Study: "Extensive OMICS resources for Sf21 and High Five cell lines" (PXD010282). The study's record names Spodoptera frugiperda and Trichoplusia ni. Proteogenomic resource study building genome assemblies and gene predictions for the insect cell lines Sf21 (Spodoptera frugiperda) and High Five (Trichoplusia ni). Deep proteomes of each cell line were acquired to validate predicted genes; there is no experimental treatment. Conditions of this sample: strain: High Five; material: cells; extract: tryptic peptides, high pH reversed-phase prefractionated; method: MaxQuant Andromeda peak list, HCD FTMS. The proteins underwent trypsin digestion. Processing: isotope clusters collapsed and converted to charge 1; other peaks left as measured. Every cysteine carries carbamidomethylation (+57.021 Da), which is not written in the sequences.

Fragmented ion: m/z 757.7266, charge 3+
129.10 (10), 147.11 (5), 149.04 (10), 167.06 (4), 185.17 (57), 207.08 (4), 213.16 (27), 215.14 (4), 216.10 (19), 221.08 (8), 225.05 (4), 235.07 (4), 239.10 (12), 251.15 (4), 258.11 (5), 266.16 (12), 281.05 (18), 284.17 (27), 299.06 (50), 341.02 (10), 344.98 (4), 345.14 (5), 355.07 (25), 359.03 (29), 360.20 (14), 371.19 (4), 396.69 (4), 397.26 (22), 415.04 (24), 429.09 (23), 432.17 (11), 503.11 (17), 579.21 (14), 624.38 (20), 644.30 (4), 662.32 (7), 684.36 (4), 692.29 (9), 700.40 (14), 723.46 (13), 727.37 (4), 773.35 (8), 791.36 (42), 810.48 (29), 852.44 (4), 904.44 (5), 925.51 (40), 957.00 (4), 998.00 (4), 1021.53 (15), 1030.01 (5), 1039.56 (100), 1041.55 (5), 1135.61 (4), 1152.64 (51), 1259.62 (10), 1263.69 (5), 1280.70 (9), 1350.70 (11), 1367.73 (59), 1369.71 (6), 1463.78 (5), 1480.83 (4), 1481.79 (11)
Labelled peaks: 147.11: y1 +K; 284.17: y2 +H; 397.26: y3 +L; 624.38: y5 +NI; 723.46: y6 +V; 810.48: y7 +S; 925.51: y8 +D; 1039.56: y9 +N; 1152.64: y10 +L; 1280.70: y11 +Q; 1367.73: y12 +S; 684.36: y12^2+; 1480.83: y13 +I; 1030.01: y18^2+; 213.16: b2 +LV; 360.20: b3 +M[+15.9949]; 662.32: b6 +SSQ; 791.36: b7 +E; 904.44: b8 +I; 129.10: y1-H2O; 266.16: y2-H2O; 1135.61: y10-NH3; 1263.69: y11-NH3; 1350.70: y12-NH3; 1463.78: y13-NH3; 644.30: b6-H2O; 727.37: b7-CH4SO; 773.35: b7-H2O; 185.17: a2; 207.08: M[+15.9949]S-CO internal; 216.10: SQ internal; 235.07: M[+15.9949]S internal; 251.15: LH internal; 258.11: QE internal; 345.14: SQE internal; 371.19: QEI internal; 432.17: SSQE internal
Peptide matches:
1. LVM[+15.9949]SSQEISQLNDSVNILHK, 99%
Chemical formula: C96H163N27O34S
Monoisotopic mass: 2270.1576 Da
Mass error: +0.1 ppm
Explained intensity: 66%
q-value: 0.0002
Protein match: Protein lava lamp-like (LOC113508037, A0A7E5X0V2)
Position in protein: 1381-1400